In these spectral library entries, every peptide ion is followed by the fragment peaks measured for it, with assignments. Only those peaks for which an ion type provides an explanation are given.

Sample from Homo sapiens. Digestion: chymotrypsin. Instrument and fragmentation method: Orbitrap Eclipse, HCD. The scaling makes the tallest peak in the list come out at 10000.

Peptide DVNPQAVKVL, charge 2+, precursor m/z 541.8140
132.102 , 1396 "y1"
187.108 , 10000 "a2"
215.102 , 4174 "b2"
231.171 , 960 "y2"
297.156 , 2795 "internal PQA"
329.147 , 2336 "b3"
359.266 , 2122 "y3"
377.745 , 3761 "y7^2"
396.224 , 2757 "internal PQAV"
398.275 , 1051 "internal AVKV"
411.197 , 781 "internal NPQA"
458.334 , 997 "y4"
524.317 , 1913 "internal PQAVK"
529.371 , 1046 "y5"
623.386 , 2048 "internal PQAVKV"
625.295 , 673 "b6"
724.362 , 915 "b7"
754.480 , 4659 "y7"
Match probability: 0.99

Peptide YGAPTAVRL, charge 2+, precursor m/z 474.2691
132.102 , 1862 "y1"
136.075 , 10000 "immonium Y"
193.097 , 1517 "a2"
221.092 , 9219 "b2"
328.708 , 4578 "y6^2"
458.310 , 1847 "y4"
559.356 , 5449 "y5"
656.411 , 9751 "y6"
727.444 , 1329 "y7"
784.469 , 4124 "y8"
Match probability: 0.99

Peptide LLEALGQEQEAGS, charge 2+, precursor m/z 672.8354
145.060 , 4365 "y2-18"
163.071 , 7070 "y2"
199.180 , 10000 "a2"
216.098 , 4189 "y3-18"
227.175 , 8930 "b2"
240.098 , 2791 "internal EAG-18"
242.150 , 5575 "internal ALG"
258.109 , 3595 "internal EAG"
296.161 , 1586 "internal LEA-18"
314.173 , 4319 "internal LEA"
315.130 , 2125 "internal GQE"
329.145 , 1749 "internal QEA"
356.219 , 4478 "b3"
386.169 , 1660 "internal QEQ"
427.256 , 6292 "b4"
512.345 , 2302 "a5"
540.341 , 3103 "b5"
854.469 , 1687 "b8"
982.518 , 1679 "b9"
1111.566 , 1682 "b10"
Match probability: 0.99

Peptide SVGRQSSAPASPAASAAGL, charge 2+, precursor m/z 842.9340
132.101 , 507 "y1"
159.076 , 623 "internal SA"
159.112 , 549 "a2"
169.097 , 1825 "b2-18"
185.092 , 450 "internal SP"
189.123 , 1190 "y2"
212.103 , 537 "internal AAS-18"
230.113 , 978 "internal AAS"
238.118 , 907 "internal SAP-18"
240.134 , 1959 "internal APA"
256.129 , 1798 "internal SAP"
260.160 , 923 "y3"
327.166 , 1412 "internal SAPA"
398.203 , 856 "internal PAASA"
400.226 , 496 "b4"
418.228 , 422 "y5"
424.219 , 656 "internal PASPA"
462.242 , 406 "b10-18^2"
469.241 , 904 "internal PAASAA"
495.255 , 725 "internal PASPAA"
505.754 , 1552 "b11-18^2"
514.760 , 1172 "b11^2"
554.282 , 875 "b12-18^2"
563.286 , 1074 "b12^2"
589.799 , 580 "b13-18^2"
598.805 , 1318 "b13^2"
615.320 , 482 "b6"
625.319 , 656 "b14-18^2"
634.325 , 902 "b14^2"
657.355 , 1356 "y8"
668.833 , 776 "b15-18^2"
677.838 , 517 "b15^2"
702.353 , 974 "b7"
745.394 , 2927 "a8"
755.376 , 553 "b8-18"
773.389 , 7031 "b8"
870.441 , 447 "b9"
912.474 , 843 "y11"
941.479 , 3228 "b10"
1000.515 , 2566 "a11"
1010.500 , 3057 "b11-18"
1028.510 , 10000 "b11"
1196.603 , 1313 "b13"
1239.636 , 1913 "a14"
1267.636 , 2021 "b14"
1326.678 , 698 "a15"
1354.667 , 908 "b15"
1425.718 , 381 "b16"
Match probability: 0.99

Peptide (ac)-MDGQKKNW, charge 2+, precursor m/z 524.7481
146.063 , 10000 "a1"
159.092 , 8735 "immonium W"
174.058 , 8433 "b1"
205.097 , 3003 "y1"
257.198 , 1992 "internal KK"
289.086 , 3181 "b2"
301.115 , 2493 "internal DGQ"
302.114 , 2079 "y2-17"
319.141 , 1964 "y2"
346.108 , 1261 "b3"
380.710 , 4722 "y6^2"
414.193 , 784 "b7-17^2"
422.705 , 1694 "b7^2"
429.214 , 922 "y7-18^2"
429.710 , 931 "y7-17^2"
438.223 , 3853 "y7^2"
442.277 , 1383 "internal GQKK"
447.237 , 2664 "y3"
575.331 , 3564 "y4"
712.345 , 822 "b6-18"
730.357 , 3452 "b6"
743.384 , 1539 "y6-17"
760.410 , 2715 "y6"
827.376 , 1138 "b7-17"
844.399 , 2487 "b7"
857.429 , 817 "y7-18"
858.412 , 2744 "y7-17"
875.437 , 5791 "y7"
Match probability: 0.99

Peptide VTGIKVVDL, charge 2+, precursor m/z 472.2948
132.102 , 7475 "y1"
173.128 , 10000 "a2"
183.113 , 2639 "b2-18"
201.123 , 8432 "b2"
240.134 , 2241 "b3-18"
247.129 , 4138 "y2"
299.210 , 1697 "internal GIK"
398.278 , 7277 "internal GIKV"
400.259 , 1650 "internal TGIK"
481.314 , 2437 "b5-18"
499.329 , 5461 "b5"
570.401 , 1724 "a6"
573.364 , 3288 "y5"
598.395 , 5096 "b6"
743.471 , 4273 "y7"
812.485 , 3112 "b8"
844.518 , 4297 "y8"
Match probability: 0.99